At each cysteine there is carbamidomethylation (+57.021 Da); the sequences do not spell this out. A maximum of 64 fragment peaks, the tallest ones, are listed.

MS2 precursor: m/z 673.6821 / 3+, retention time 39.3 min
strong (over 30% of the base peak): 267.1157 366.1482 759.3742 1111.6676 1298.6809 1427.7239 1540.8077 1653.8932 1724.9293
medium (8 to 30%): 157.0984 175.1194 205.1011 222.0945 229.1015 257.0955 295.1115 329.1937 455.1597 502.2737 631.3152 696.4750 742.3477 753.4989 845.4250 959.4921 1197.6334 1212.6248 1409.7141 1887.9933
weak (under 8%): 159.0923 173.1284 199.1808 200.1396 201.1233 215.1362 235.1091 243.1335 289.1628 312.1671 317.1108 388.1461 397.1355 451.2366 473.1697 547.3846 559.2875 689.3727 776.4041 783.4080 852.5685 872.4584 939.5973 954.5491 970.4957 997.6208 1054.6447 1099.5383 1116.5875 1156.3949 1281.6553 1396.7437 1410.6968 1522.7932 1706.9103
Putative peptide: MYAIIETGGEQLRVEPGR, 99%
PTMs: none
Theoretical neutral mass: 2018.0255 Da
Mass error: -0.5 ppm
Backbone bonds with an ion: 10 of 17
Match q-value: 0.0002
Measured neutral mass: 2018.024 Da
Explained peaks: {"y1": 175.1194, "y3": 329.1937, "y8": 954.5491, "y11": 1197.6334, "y12": 1298.6809, "y13": 1427.7239, "y14": 1540.8077, "y15": 1653.8932, "y16": 1724.9293, "y17": 1887.9933, "b2": 295.1115, "b3": 366.1482, "y3-17": 312.1671, "y12-17": 1281.6553, "y13-18": 1409.7141, "y13-17": 1410.6968, "y14-18": 1522.7932, "y16-18": 1706.9103, "a2": 267.1157, "YA internal": 235.1091, "IE internal": 243.1335}

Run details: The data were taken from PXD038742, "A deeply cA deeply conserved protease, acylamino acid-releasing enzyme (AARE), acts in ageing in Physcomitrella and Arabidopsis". Digested with trypsin. Acquisition instrument: Q Exactive.